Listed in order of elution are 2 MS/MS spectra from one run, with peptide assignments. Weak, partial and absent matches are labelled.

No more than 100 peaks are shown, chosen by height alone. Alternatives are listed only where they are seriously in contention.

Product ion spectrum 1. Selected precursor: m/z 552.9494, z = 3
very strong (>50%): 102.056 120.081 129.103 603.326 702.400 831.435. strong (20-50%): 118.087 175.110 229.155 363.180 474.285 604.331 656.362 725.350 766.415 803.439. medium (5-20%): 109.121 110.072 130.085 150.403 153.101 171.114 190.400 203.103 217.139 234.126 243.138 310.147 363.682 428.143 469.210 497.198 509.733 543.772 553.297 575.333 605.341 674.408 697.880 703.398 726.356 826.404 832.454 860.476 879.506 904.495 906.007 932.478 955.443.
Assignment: RGFLEVETPMMHPI
Conf.: probable
Mods: none
Chemical formula: C74H117N19O20S2
Calculated mass: 1655.8164 Da
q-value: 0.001
Order not fixed by the main ion series: R1-L4, P9-H12, P13-I14
Labelled peaks:
mz,ion
603.326,b5
702.400,b6
831.435,b7
120.081,Imm-F
102.056,Imm-E
725.350,y6
604.331,b5 iso1
363.180,y6++
474.285,b4
803.439,a7
229.155,y2
932.478,b8
110.072,Imm-H
363.682,y6++ iso1
469.210,y8-H2O++
575.333,a5
826.404,y7
726.356,y6 iso1
904.495,a8
703.398,b6 iso1
955.443,y8

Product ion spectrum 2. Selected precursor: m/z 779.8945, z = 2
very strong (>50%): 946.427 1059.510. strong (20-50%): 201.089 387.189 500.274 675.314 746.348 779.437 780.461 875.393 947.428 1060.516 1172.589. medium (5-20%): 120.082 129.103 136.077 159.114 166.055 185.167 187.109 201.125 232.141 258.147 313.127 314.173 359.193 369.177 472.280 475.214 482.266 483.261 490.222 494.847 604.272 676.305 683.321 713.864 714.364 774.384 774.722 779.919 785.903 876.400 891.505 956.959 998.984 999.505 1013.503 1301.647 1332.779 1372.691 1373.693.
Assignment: SVAEILAEAANEEGR
Conf.: possible
Lower-ranked matches: SVAEIIAEAANEEGR - possible
Labelled peaks (first sequence):
mz,ion
946.427,y9
1059.510,y10
387.189,b4
875.393,y8
746.348,y7
675.314,y6
947.428,y9 iso1
1060.516,y10 iso1
1172.589,y11
201.089,int. AE
500.274,b5
482.266,b5-H2O
258.147,b3
187.109,b2
604.272,y5
159.114,a2
314.173,int. AEI
1372.691,y13
369.177,b4-H2O
876.400,y8 iso1
472.280,a5
359.193,a4
1301.647,y12
1373.693,y13 iso1
490.222,y4
232.141,y2

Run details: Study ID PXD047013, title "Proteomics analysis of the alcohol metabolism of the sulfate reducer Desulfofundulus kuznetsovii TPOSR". Species sampled: Desulfofundulus sp. TPOSR. Experimental condition: strain: TPOSR (DSM 110707); genome: GCF_011393055.1; material: cells; time: mid-exponential phase. Protein digestion was performed with trypsin. Run on Orbitrap Exploris 480, fragmented with HCD.